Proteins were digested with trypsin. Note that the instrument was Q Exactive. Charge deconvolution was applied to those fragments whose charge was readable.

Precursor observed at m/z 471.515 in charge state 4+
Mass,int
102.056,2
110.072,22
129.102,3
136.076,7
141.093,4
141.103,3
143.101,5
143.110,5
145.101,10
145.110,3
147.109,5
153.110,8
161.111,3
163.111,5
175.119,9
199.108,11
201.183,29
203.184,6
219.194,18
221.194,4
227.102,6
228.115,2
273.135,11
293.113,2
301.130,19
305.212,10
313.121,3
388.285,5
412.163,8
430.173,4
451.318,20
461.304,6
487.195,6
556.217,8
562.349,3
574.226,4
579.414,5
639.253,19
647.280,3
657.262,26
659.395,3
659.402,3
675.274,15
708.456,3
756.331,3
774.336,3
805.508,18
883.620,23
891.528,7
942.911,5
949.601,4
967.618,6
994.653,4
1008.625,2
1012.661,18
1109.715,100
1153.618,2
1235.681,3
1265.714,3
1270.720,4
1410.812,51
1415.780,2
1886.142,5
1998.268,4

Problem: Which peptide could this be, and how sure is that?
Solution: HYEGSTVPEK(+304.21)K(+304.21)
Assignment confidence: high, 99%
Next best: none

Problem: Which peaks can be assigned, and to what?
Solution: y4 = 1109.72, b6-H2O = 657.26, y2 = 883.62, immonium H = 110.07, y1 = 451.32, b2 = 301.13, y3 = 1012.66, b6 = 675.27, a2 = 273.14, internal PE-CO = 199.11, whole tag = 305.21, b5-H2O = 556.22, b3-H2O = 412.16, immonium Y = 136.08, internal PE = 227.10, b4 = 487.20, b3 = 430.17, b5 = 574.23, y3-H2O = 994.65, a6 = 647.28, internal PEK(+304.21) = 659.40, b7-H2O = 756.33, internal EK(+304.21) = 562.35, b7 = 774.34, immonium E = 102.06, internal YE = 293.11

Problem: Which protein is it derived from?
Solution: Haptoglobin (HP, P00738), residues 312 to 322.